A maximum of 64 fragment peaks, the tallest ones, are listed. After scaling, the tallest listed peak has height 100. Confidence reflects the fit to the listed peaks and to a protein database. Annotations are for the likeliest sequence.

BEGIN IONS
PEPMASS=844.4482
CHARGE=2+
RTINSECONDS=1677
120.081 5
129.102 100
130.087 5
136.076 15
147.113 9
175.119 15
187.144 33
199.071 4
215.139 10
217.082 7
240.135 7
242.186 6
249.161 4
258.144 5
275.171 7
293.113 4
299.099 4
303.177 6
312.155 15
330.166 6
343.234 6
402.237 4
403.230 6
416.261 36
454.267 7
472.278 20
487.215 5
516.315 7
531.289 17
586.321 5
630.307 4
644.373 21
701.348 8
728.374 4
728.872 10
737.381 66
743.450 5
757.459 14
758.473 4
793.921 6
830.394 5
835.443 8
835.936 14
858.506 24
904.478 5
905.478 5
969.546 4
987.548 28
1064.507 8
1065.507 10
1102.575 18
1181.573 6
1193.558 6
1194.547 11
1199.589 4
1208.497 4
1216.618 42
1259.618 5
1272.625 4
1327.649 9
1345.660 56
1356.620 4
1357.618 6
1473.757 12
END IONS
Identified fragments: [(175.119, "y1 +R"), (303.177, "y2 +Q"), (416.261, "y3 +L"), (531.289, "y4 +D"), (644.373, "y5 +L"), (757.459, "y6 +I"), (858.506, "y7 +T"), (987.548, "y8 +E"), (1102.575, "y9 +D"), (1216.618, "y10 +N"), (1345.660, "y11 +E"), (1473.757, "y12 +K"), (737.381, "y12^2+"), (793.921, "y13^2+ +L"), (215.139, "b2 +TL"), (343.234, "b3 +K"), (472.278, "b4 +E"), (586.321, "b5 +N"), (701.348, "b6 +D"), (830.394, "b7 +E"), (1272.625, "b11"), (969.546, "y8-H2O"), (1199.589, "y10-NH3"), (1327.649, "y11-H2O"), (728.374, "y12-H2O^2+"), (728.872, "y12-NH3^2+"), (454.267, "b4-H2O"), (187.144, "a2"), (835.443, "precursor-H2O^2+"), (835.936, "precursor-NH3^2+"), (240.135, "internal KE-H2O"), (242.186, "internal LK"), (258.144, "internal KE"), (487.215, "internal KEND")]
Possible sequences: {"TLKENDETILDLQR": "99%"}
PTMs: none | Formula: C71H122N20O27 | Bonds covered: 13 of 13 | Order not fixed by the main ion series: none
Another precursor seems to contribute: DTLYEC[Carbamidomethyl]C[Carbamidomethyl]GAVLQGAK, charge 2, m/z 842.89; its peaks: y1 147.113, b2 217.082, y3 275.171, b3 330.166, y4 403.230, y5 516.315

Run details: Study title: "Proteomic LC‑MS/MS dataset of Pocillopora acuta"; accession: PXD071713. Organism: Pocillopora acuta. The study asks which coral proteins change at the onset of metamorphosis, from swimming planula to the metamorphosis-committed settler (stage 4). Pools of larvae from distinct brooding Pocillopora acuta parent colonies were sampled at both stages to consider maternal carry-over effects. Sample conditions: material: whole larvae (pool of 10); time: planula larva. Proteins were digested with trypsin. The peptide ions were fragmented by HCD; the mass spectrometer was Q Exactive HF.